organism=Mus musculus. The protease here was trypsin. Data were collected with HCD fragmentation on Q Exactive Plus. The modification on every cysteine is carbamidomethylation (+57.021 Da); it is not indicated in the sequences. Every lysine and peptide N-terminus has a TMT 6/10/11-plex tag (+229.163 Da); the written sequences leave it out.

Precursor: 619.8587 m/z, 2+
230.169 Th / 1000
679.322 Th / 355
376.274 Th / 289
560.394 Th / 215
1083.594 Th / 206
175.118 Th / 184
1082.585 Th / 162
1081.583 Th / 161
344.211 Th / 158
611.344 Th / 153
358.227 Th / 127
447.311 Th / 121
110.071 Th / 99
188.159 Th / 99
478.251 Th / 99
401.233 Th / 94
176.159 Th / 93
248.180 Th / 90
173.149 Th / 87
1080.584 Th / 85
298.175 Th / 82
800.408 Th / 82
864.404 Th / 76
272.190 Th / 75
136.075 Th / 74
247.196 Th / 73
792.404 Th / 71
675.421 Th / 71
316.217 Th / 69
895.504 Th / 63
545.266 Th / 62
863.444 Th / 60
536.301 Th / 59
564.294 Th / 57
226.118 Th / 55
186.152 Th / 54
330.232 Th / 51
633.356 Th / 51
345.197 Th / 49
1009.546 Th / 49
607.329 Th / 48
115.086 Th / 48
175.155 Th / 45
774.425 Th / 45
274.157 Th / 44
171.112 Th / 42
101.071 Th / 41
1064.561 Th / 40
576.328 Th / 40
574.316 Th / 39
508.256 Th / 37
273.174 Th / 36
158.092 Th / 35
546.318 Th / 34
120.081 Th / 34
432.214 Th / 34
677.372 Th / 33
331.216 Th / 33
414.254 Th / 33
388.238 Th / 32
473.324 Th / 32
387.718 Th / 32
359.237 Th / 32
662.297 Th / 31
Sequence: NGYDLAK, 99%
PTMs: only the fixed ones | Elemental formula: C50[13C]8H93N11[15N]2O16 | Error: -3.5 ppm | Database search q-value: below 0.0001 | From protein: Metastasis-associated protein MTA2 (Mta2, Q9R190) | Position in protein: 241-247
Fragment matches:
- 136.075: imm Y
- 230.169: intact tag
- 316.217: a1
- 344.211: b1
- 376.274: y1
- 401.233: b2
- 447.311: y2
- 536.301: a3
- 560.394: y3
- 564.294: b3
- 611.344: precursor-NH3²⁺
- 662.297: b4-NH3
- 675.421: y4
- 679.322: b4
- 792.404: b5
- 863.444: b6
- 895.504: y6